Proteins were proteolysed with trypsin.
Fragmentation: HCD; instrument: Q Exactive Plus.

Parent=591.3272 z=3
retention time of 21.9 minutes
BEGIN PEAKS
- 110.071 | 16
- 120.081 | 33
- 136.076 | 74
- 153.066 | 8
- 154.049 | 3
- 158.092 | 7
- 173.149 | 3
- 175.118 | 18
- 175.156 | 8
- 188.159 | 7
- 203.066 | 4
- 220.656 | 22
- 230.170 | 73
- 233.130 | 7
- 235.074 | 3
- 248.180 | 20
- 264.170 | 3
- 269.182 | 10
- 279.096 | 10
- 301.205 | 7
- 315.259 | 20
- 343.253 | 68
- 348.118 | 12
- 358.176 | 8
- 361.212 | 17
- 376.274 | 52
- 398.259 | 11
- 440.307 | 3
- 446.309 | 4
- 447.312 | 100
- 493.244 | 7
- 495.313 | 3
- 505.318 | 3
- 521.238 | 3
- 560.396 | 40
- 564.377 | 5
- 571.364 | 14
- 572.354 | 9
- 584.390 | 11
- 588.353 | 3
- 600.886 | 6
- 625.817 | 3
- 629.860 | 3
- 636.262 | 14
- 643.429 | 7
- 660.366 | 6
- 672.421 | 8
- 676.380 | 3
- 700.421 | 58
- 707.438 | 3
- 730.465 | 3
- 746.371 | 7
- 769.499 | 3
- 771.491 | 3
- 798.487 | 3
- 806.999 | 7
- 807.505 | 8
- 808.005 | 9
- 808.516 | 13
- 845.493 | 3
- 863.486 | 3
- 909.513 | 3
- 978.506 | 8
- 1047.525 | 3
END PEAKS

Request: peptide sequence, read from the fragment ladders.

The precursor m/z of 591.3272 at charge 3+ translates to a neutral mass of 1770.960 Da.

y-ion ladder, read starting at the C-terminus, from H2O plus a proton (19.018):
y1 376.274: +357.256 = K(+229.16)
y2 447.312: +71.038 = A
y3 560.396: +113.084 = L/I
y4 707.438: +147.042 = M(+15.99)
From the last y ion to the intact peptide (MH+): 1064.53 = a gap, not read here

The b ladder begins at 1.007 (a proton) and is read from the N-terminus:
b1 343.253: +342.246 = L/I with the terminal +229.16
b2 440.307: +97.054 = P
b4 700.421: +260.114 = a gap that could be L/I + M(+15.99), or P + Y
b5 863.486: +163.065 = Y
b6 978.506: +115.020 = D

Between the cleavages of b 978.506 and y 707.438, by the precursor mass: 87.03 = S

What the steps support is [TMT6plex]-LP[gap 260.114]YDSM[Oxidation]LAK[TMT6plex]; they leave the rest open. L stands for leucine or isoleucine, which have the same mass.

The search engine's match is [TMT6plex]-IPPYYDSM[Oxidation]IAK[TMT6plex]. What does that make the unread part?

260.114: PY, 260.116 by calculation
Its calculated mass is 1770.963 Da, and the precursor gives 1770.960.

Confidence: 0.99
Fragment assignments: Imm-Y at 136.076, int DS at 203.066, cleaved tag at 230.170, int SM[Oxidation] at 235.074, int YD at 279.096, a1 at 315.259, b1 at 343.253, int PPY at 358.176, y1 at 376.274, b2 at 440.307, y2 at 447.312, int PPYY at 521.238, y3 at 560.396, int PPYYD at 636.262, y4-CH4SO at 643.429, b4 at 700.421, y4 at 707.438, y5-CH4SO at 730.465, y6-CH4SO at 845.493, b5 at 863.486, b6 at 978.506, b7-H2O at 1047.525